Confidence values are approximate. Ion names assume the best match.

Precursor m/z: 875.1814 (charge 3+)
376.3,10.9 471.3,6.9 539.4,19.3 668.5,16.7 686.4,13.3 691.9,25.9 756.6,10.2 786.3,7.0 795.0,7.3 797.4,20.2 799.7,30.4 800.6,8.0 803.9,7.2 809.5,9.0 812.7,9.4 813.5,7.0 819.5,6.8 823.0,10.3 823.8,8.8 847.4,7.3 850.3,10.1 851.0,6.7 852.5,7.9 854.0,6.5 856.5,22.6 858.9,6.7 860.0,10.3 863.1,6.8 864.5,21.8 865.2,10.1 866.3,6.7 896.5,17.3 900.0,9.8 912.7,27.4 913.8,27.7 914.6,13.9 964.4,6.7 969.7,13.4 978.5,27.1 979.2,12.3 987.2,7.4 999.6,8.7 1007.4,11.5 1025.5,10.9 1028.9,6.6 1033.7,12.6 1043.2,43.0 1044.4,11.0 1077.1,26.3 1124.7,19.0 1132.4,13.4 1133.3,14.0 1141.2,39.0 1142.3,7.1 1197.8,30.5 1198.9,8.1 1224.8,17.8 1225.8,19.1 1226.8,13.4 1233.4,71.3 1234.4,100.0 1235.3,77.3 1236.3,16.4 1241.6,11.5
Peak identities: 1043.2 is b14^2+, 1141.2 is y15^2+, 799.7 is b5 or b10^2+, 912.7 is b6, 978.5 is b13^2+, 1077.1 is y14^2+, 856.5 is y10^2+, 864.5 is b11^2+, 797.4 is y4, 539.4 is y2, 1124.7 is b15^2+, 896.5 is y5, 668.5 is y3, 969.7 is y12^2+ or b13-H2O^2+, 686.4 is b4, 1033.7 is y13^2+, 1241.6 is b9, 376.3 is y1, 1025.5 is y6, 756.6 is y8^2+, 999.6 is b7, 847.4 is y10-H2O^2+, 803.9 is y9-H2O^2+, 471.3 is b2
Best match: [+229.1629]-LQSQLLSLEK[+229.1629]EVEEYK[+229.1629] (0.99)
Mods: a TMT 6/10/11-plex tag on the N-terminus, a TMT 6/10/11-plex tag on K10 and a TMT 6/10/11-plex tag on K16
Molecular formula: C110[13C]12H202N23[15N]3O36
Precursor mass error: +5.1 ppm
Taxon: Mus musculus

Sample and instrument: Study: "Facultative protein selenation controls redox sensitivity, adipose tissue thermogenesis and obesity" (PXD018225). Derived from Mus musculus. Digestion enzyme: trypsin. Mass spectrometer: LTQ Orbitrap Velos. Fragmentation method: CID. Fragment m/z values are accurate only to about 0.5.